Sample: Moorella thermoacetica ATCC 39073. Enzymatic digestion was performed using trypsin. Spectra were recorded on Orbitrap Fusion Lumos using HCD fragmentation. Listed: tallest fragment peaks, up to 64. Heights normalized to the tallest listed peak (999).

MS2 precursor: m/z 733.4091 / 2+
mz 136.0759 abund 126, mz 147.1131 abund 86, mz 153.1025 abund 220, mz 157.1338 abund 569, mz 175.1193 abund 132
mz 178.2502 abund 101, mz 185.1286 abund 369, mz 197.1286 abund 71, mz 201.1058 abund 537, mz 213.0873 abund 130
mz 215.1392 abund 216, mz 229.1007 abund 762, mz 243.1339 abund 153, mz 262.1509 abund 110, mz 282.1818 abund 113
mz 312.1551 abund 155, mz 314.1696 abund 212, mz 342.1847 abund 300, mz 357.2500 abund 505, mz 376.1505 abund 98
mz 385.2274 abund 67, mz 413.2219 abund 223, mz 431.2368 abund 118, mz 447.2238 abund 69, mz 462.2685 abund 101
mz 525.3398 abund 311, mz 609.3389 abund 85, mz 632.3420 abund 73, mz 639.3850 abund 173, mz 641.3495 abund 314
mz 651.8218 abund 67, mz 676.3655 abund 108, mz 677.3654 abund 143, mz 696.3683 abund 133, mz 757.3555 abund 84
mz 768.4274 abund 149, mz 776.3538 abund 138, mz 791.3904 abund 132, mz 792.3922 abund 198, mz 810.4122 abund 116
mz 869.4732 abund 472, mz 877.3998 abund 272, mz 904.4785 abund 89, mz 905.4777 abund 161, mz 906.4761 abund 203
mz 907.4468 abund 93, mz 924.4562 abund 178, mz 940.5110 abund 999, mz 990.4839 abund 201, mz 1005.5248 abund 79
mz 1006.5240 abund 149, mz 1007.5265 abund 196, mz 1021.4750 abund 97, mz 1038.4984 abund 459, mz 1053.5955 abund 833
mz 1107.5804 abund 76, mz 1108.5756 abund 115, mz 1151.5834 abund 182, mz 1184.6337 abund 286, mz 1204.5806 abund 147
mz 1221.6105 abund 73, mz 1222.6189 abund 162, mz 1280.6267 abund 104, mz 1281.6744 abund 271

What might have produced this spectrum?
- ALPMIATENPAPLK	0.99

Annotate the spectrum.
147.1131 y1; 357.2500 y3; 525.3398 y5; 639.3850 y6; 768.4274 y7; 869.4732 y8; 940.5110 y9; 1053.5955 y10; 1184.6337 y11; 641.3495 y12 2+; 185.1286 b2; 282.1818 b3; 413.2219 b4; 632.3420 y12-H2O 2+; 924.4562 b9-NH3; 157.1338 a2; 385.2274 a4; 201.1058 internal PM-CO; 229.1007 internal PM; 342.1847 internal LPM
Probable co-eluting peptide: ALEINNNSFSISR [z=2] - 175.1193 y1; 262.1509 y2; 314.1696 b3; 462.2685 y4; 609.3389 y5; 696.3683 y6; 810.4122 y7; 1038.4984 y9; 1151.5834 y10; 1280.6267 y11